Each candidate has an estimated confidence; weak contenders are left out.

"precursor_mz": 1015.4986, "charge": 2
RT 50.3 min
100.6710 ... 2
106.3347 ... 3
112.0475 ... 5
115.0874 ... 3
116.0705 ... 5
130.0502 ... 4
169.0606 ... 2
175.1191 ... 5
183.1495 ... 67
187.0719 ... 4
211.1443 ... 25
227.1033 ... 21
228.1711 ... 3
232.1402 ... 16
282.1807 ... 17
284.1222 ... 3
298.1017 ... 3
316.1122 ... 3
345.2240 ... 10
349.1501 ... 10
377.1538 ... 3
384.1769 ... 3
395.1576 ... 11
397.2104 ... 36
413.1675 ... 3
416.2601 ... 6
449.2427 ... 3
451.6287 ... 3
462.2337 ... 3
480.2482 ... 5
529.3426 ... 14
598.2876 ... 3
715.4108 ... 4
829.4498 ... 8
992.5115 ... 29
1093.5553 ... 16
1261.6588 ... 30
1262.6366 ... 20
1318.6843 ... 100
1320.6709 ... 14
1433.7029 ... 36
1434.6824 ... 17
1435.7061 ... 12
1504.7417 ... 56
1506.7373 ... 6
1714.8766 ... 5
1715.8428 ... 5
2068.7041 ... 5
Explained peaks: y_1 +R (175.1191), y_2 +G (232.1402), y_3 +L (345.2240), y_4 +A (416.2601), y_5 +L (529.3426), y_7 +GE (715.4108), y_8 +N (829.4498), y_9 +Y (992.5115), y_10 +T (1093.5553), y_12 +PA (1261.6588), y_13 +G (1318.6843), y_14 +D (1433.7029), y_15 +A (1504.7417), y_17 +PI (1714.8766), b_2 +EG (187.0719), b_3 +E (316.1122), b_4 +P (413.1675), b_2-H2O (169.0606), b_3-H2O (298.1017), b_4-H2O (395.1576), PI-CO internal (183.1495), PI internal (211.1443), EP internal (227.1033), PIA internal (282.1807), GEP internal (284.1222), GEPI internal (397.2104)
First choice: EGEPIADGPATYNGELALGR, 99%
Formula: C87H136N24O32 | Mass error: +3.6 ppm | Matched intensity: 80% | Source protein: DNA-directed RNA polymerase subunit beta (rpoB, S6A7Z5) | Location: 754-773 | Order taken from the database: E1-G2, P9-A10, G14-E15

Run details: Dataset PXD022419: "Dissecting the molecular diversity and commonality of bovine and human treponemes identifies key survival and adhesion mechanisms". Experimental condition: organism: Treponema pedis; material: cell pellet. Proteolysis: trypsin. MS instrument: Q Exactive.